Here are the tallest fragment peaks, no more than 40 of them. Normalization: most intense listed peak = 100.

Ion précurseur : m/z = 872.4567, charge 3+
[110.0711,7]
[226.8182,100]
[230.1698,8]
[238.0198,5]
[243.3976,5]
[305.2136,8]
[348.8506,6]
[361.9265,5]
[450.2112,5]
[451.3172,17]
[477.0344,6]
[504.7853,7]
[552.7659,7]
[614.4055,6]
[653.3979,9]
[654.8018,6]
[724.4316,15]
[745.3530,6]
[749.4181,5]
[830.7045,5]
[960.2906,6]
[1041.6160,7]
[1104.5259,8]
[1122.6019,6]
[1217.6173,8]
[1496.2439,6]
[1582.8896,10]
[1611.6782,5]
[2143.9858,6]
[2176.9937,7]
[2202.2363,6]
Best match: [TMTpro]-NAYSYNSLLYNHFAAMK[TMTpro] 90%
PTMs: a TMTpro tag on the N-terminus and a TMTpro tag on K17
Theoretical neutral mass: 2614.3499 Da
Mass error: -0.6 ppm
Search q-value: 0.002
Protein match: Bdellovibrio beta-sandwich domain-containing protein (Bd1046, Q6MP22)
Position in protein: 431-447
Protein's organism: Bdellovibrio bacteriovorus
Precursor neutral mass: 2614.348 Da
Explained peaks: y1 = 451.3172, y3 = 653.3979, y4 = 724.4316, y6^2 = 504.7853, y7 = 1122.6019, b7 = 1104.5259, b8 = 1217.6173, imm(H) = 110.0711, whole tag = 305.2136

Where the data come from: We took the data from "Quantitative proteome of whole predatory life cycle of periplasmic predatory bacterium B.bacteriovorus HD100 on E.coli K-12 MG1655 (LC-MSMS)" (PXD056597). The sample was taken from Bdellovibrio bacteriovorus HD100. Sample conditions: strain: HD100 and K-12 MG1655; material: cell pellet; genotype: wild type; medium: Ca/HEPES buffer. The proteins underwent trypsin digestion. MS instrument: Orbitrap Fusion Lumos.